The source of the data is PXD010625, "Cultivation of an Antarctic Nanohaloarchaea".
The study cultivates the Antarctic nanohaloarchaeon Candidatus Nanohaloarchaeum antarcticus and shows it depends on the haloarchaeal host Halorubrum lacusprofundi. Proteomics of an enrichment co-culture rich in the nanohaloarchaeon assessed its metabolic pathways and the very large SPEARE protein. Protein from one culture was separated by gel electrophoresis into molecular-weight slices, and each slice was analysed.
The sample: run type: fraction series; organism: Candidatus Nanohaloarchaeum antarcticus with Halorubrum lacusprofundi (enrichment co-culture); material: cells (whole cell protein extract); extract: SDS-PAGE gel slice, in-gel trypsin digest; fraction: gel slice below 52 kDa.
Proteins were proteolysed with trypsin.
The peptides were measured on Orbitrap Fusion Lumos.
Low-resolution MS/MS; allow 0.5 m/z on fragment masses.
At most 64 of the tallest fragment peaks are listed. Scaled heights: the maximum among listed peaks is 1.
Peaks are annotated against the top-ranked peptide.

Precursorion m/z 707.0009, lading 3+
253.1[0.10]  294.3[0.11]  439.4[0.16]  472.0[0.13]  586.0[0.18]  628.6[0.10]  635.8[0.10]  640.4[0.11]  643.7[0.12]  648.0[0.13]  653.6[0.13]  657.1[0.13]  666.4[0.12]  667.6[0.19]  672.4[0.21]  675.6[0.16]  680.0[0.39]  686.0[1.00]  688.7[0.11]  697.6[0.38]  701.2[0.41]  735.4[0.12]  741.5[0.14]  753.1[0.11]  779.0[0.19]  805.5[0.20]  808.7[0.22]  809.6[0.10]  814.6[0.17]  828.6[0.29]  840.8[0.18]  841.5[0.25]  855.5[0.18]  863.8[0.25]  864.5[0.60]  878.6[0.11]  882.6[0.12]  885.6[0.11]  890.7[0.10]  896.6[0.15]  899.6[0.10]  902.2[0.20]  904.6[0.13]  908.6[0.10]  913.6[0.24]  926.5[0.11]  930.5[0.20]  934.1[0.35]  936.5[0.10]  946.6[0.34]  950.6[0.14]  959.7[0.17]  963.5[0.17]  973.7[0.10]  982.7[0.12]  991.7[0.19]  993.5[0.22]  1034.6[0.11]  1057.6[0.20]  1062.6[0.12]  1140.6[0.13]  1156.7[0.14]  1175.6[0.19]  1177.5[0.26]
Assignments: b2 at 253.1, y2 at 294.3, b4 at 439.4, y9++ at 472.0, y12++ at 628.6, b13++ at 686.0, prec-H2O+++ at 701.2, b7 at 735.4, b15++ at 779.0, y8 at 805.5, b16++ at 828.6, b18++ at 913.6, y18++ at 934.1, b9 at 963.5, y19++ at 991.7, y10 at 1057.6, b10 at 1062.6, y11 at 1156.7, b11 at 1177.5
Top candidate: HN(+0.98)GEPAQEVVDHGQGVAVM(+15.99)K
Chance of being right: 0.98
Chemical formula: C88H139N27O32S | Precursor mass error: +0.4 ppm | Explained intensity: 37% | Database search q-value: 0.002 | Observed mass: 2117.981 Da